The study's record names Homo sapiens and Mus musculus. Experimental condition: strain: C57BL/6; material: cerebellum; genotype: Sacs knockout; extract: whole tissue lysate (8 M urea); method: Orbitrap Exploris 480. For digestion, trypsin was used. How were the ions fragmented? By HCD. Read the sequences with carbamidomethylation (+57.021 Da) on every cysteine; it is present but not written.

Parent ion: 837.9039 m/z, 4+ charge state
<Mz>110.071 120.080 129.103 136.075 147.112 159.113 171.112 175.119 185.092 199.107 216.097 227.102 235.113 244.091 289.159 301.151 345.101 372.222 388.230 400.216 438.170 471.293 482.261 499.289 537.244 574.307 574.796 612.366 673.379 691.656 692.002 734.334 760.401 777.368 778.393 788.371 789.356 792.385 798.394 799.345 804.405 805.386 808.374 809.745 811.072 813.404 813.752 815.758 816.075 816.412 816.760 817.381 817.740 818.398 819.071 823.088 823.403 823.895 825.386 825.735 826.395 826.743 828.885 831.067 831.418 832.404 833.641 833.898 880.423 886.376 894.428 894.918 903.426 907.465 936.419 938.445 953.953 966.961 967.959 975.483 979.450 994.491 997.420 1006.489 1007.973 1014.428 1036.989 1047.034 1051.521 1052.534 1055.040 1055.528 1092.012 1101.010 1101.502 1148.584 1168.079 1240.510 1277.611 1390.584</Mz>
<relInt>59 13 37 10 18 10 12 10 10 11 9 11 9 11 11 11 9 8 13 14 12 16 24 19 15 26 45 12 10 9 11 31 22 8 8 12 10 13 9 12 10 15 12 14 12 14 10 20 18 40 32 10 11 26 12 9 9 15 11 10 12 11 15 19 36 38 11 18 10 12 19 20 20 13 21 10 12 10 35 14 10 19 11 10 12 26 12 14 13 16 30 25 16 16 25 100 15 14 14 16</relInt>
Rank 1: GQDHVDFSQPEPHTVLFHEPGSFSVWVGGR
Conf.: secure, 99%
Formula: C152H214N42O45
Monoisotopic mass: 3347.5748 Da
Mass error: +3.5 ppm
Cleavages seen: 19 of 29
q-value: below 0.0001
Source protein: Semaphorin-7A (Sema7a, Q9QUR8)
Position in protein: 60-89
Fragment annotation: imm H at 110.071 | imm F at 120.080 | y1 at 175.119 | y3 at 289.159 | y4 at 388.230 | b4 at 438.170 | b5 at 537.244 | y5 at 574.307 | y11++ at 574.796 | y6 at 673.379 | b19+++ at 734.334 | y7 at 760.401 | b7 at 799.345 | b15-H2O++ at 828.885 | precursor-NH3++++ at 833.641 | precursor-NH3++++ isotope at 833.898 | b8 at 886.376 | b16++ at 894.428 | y8 at 907.465 | b17++ at 967.959 | y9 at 994.491 | b9-NH3 at 997.420 | b9 at 1014.428 | y10 at 1051.521 | y19++ at 1055.040 | b19-H2O++ at 1092.012 | b19++ at 1101.010 | y11 at 1148.584 | y21++ at 1168.079 | b11 at 1240.510 | y12 at 1277.611